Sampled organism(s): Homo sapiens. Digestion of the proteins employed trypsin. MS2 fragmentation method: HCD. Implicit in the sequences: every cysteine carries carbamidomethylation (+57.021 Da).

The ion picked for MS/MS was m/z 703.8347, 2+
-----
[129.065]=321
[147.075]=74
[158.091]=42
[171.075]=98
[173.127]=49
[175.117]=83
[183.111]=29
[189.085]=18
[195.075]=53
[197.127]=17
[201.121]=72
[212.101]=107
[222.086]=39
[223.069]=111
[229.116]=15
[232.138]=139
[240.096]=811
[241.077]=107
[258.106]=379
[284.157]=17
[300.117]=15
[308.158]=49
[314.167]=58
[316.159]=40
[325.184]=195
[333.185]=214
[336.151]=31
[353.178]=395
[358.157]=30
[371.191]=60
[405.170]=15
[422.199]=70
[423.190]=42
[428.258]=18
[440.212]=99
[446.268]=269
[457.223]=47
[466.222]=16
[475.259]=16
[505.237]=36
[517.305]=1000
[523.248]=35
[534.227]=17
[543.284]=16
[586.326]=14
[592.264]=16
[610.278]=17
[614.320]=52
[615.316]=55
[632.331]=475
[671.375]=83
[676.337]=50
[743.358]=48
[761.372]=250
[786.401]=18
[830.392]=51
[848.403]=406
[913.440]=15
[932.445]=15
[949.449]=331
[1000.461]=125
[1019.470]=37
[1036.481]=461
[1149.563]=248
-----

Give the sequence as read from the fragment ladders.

Precursor m/z 703.8347, charge 2+, neutral mass 1405.655 Da.

y-ion series, C-terminus onward, starting at 19.018 (water plus a proton):
y1 175.117: +156.099 = R
y2 232.138: +57.021 = G
y3 333.185: +101.047 = T
y4 446.268: +113.083 = L/I
y5 517.305: +71.037 = A
y6 632.331: +115.026 = possibly D
y7 761.372: +129.041 = E
y8 848.403: +87.031 = S
y9 949.449: +101.046 = T
y10 1036.481: +87.032 = S
y11 1149.563: +113.082 = L/I
Delta (MH+ - last y): 257.10 = tentatively A + W, or C(+57.02) + P, or E + Q, order unknown

b ions, from the N-terminus, starting at a proton (1.007):
b2 258.106: +257.099 = tentatively A + W, or C(+57.02) + P, or E + Q, order unknown
b3 371.191: +113.085 = L/I

So far the sequence reads [257.099 Da]LSTSE[115.026 Da]ALTGR, with masses in place of the unread parts. L stands for leucine or isoleucine, which have the same mass.

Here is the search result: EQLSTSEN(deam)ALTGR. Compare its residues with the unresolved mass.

257.099 Da is EQ, whose residues add up to 257.101.
115.026 Da is N(deam), whose residues add up to 115.027.
Its calculated mass is 1405.669 Da, and the precursor gives 1405.655.

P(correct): 0.99
Assignments:
* 517.305 = y5
* 240.096 = b2-H2O
* 632.331 = y6
* 1036.481 = y10
* 848.403 = y8
* 353.178 = b3-H2O
* 258.106 = b2
* 949.449 = y9
* 446.268 = y4
* 761.372 = y7
* 1149.563 = y11
* 333.185 = y3
* 232.138 = y2
* 241.077 = b2-NH3
* 440.212 = b4-H2O
* 171.075 = ST-H2O internal
* 175.117 = y1
* 201.121 = LS internal
* 371.191 = b3
* 614.320 = y6-H2O
* 830.392 = y8-H2O
* 173.127 = LS-CO internal
* 308.158 = y6-NH3++
* 743.358 = y7-H2O
* 158.091 = y1-NH3
* 316.159 = y3-NH3
* 183.111 = LS-H2O internal
* 428.258 = y4-H2O
* 189.085 = ST internal
* 466.222 = y9-H2O++